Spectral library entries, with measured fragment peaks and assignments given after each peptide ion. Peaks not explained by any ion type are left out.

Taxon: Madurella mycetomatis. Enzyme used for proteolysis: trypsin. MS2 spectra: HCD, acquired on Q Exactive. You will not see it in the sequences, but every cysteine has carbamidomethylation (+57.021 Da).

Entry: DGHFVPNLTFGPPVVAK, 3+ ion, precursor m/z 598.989
• 457.182	100% b4+
• 556.251	92% b5+
• 310.114	87% b3+
• 610.394	55% y6+
• 667.417	44% y7+
• 767.351	34% b7+
• 528.257	27% a5+
• 294.181	24% int PPV
• 212.103	22% int PN
• 814.485	21% y8+
• 429.189	18% a4+
• 197.128	17% int VP
• 317.218	15% y3+
• 292.103	15% b3-H2O+
• 513.336	14% y5+
• 351.202	14% int GPPV
• 147.113	14% y1+
• 393.250	14% int PPVV
• 880.429	12% b8+
• 252.133	12% int GPP
• 155.081	12% int GP
• 215.138	11% int LT
• 327.158	9% b6++
• 305.702	8% y6++
• 187.144	8% int LT-CO
• 169.134	7% int VP-CO
Estimated probability: 0.99

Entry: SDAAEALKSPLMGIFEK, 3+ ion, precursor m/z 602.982
• 203.066	100% b2+
• 1021.542	48% y9+
• 274.104	42% b3+
• 175.071	42% a2+
• 272.124	42% int AAE
• 934.508	38% y8+
• 423.223	37% y3+
• 593.329	33% y5+
• 724.372	31% y6+
• 258.146	27% y2-H2O+
• 147.113	21% y1+
• 837.459	18% y7+
• 276.156	17% y2+
• 302.153	17% int LMG
• 399.210	16% int PLMG
• 1149.638	15% y10+
• 343.163	15% int AAEA
Estimated probability: 0.99

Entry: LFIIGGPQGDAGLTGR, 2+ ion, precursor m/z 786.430
• 261.159	100% b2+
• 1085.531	92% y12+
• 233.164	59% a2+
• 574.329	43% y6+
• 971.487	38% y10+
• 1198.613	38% y13+
• 746.384	36% y8+
• 187.144	22% int LT-CO
• 374.242	19% b3+
• 1028.519	19% y11+
• 215.138	17% int LT
• 398.167	17% int PQGD
• 486.251	17% y10++
• 175.119	15% y1+
• 226.118	14% int PQ
• 197.128	10% int LT-H2O
• 187.071	10% int DA
• 171.113	8% int IG
• 155.082	8% int GP
Estimated probability: 0.99